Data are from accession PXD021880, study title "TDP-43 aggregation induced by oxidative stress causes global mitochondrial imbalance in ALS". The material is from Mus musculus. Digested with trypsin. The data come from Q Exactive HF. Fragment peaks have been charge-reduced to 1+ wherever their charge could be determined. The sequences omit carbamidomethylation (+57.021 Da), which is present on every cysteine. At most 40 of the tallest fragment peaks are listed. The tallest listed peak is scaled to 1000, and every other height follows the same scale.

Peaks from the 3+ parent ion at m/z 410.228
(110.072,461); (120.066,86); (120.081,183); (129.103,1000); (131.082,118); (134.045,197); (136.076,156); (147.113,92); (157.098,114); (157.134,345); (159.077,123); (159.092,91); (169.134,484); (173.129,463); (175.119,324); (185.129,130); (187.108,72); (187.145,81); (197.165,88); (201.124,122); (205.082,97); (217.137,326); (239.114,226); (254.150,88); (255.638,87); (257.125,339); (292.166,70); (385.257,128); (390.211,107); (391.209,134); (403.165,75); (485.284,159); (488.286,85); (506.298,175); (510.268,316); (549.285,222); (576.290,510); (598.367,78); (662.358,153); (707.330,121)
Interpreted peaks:
y1 +T 120.066
y2 +H 257.125
y5 +PGV 510.268
y5²⁺ 255.638
b2 +KY 292.166
b4 +TI 506.298
y2-H2O 239.114
b4-H2O 488.286
int PGV 254.150
int PGVH 391.209
H immonium 110.072
Y immonium 136.076
Call: KYTIVNPGVHT (secure)
Theoretical neutral mass: 1227.6612 Da
Bond coverage: 5 of 10
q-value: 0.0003
Source protein: TATA box-binding protein-associated factor RNA polymerase I subunit A (Taf1a, P97357)
Taxon: Mus musculus